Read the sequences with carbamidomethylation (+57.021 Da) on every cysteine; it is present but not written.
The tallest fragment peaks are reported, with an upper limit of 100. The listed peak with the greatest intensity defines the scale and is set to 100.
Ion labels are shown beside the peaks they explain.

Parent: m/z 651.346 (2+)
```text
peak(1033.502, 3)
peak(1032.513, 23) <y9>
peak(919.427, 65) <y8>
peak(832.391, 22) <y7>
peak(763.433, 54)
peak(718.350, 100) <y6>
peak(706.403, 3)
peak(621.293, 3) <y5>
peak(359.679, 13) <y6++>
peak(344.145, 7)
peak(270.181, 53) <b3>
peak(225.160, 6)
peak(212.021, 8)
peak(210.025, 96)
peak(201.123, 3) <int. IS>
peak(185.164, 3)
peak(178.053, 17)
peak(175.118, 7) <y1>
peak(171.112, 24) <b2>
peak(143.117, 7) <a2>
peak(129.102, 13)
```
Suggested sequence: GLVISNPPYGER
Match confidence: near certain
Runners-up: none
Share of listed intensity explained: 60%
Backbone bonds with an ion: 7 of 11
Protein match: Ribosomal RNA large subunit methyltransferase K/L (rlmL, Q88L39)
Position in protein: 311-322
Order taken from the database: G1-L2, P8-E11

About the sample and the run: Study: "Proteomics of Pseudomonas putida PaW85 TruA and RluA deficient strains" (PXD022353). Material from Pseudomonas putida KT2440 was analysed. The sample: strain: PaW85 (KT2440 isogenic); material: whole cells; genotype: truA deletion; medium: M9 glucose + casamino acids; time: mid-log phase. Proteins were digested with trypsin. Analysis was carried out on LTQ Orbitrap XL.